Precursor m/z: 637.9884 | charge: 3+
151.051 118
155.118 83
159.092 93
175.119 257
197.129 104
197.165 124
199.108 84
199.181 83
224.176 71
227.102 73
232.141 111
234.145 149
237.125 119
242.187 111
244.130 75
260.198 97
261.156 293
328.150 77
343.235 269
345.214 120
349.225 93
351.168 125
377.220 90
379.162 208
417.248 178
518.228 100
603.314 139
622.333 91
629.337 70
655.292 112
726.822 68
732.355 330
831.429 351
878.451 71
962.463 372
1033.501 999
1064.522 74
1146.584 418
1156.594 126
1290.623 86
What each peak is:
- y2, 234.145
- imm. W, 159.092
- b5, 622.333
- y11, 1290.623
- y9, 1064.522
- y8, 878.451
- b12²⁺, 726.822
Suggested sequence: VKEQHPEWSDTDILSK (90%)
Molecular formula: C84H130N22O29 | Cleavages seen: 5 of 15 | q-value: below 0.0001 | Order not shown by the fragments: V1-H5, P6-E7, S9-D12, S15-K16

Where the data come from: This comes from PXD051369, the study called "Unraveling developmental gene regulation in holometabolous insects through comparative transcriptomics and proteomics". Species sampled: Bombyx mori. Sample conditions: material: whole animal; time: pupa, day 3 post-pupation; stage: pupa. Proteins were digested with trypsin. Data were collected with HCD fragmentation on Orbitrap Exploris 480.